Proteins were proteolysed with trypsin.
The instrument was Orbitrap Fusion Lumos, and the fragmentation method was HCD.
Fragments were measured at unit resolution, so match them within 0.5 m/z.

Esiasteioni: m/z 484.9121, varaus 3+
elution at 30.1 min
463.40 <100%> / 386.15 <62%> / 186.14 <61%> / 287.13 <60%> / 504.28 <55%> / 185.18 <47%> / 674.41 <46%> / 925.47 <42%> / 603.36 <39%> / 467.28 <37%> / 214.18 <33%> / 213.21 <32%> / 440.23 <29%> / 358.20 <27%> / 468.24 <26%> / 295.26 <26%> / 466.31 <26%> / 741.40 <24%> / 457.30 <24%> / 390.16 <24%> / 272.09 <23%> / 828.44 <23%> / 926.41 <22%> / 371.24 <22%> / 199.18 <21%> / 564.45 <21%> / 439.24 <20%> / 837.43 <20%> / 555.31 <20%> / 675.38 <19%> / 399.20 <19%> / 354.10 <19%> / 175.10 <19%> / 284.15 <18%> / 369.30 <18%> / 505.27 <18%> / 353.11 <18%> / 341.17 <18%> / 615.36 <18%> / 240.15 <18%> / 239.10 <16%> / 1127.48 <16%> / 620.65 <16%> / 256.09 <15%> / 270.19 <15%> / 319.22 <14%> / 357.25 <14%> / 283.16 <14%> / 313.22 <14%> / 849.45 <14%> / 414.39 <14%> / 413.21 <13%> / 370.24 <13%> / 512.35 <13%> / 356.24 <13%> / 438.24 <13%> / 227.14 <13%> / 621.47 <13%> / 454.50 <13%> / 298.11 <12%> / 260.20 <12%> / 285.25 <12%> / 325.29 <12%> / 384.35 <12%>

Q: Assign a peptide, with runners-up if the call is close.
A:
- VLISDPSWENHR: 99%

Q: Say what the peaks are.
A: y1+ 175.10, a2+ 185.18, b2+ 213.21, y2-NH3+ 295.26, b6++ 313.22, b4+ 413.21, y7++ 463.40, y4+ 555.31, y9++ 564.45, y5+ 741.40, y6+ 828.44, y7+ 925.47, y7+ 13C 926.41, y9+ 1127.48

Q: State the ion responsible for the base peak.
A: m/z 463.40 is labelled y7++, which refers to the last 7 residues (PSWENHR), charge 2+.

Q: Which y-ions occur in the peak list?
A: y1, y4, y5, y6, y7 and y9.

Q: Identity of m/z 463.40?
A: m/z 463.40 is identified as y7++, representing the last 7 residues (PSWENHR), charge 2+.

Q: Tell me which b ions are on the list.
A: b2, b4 and b6.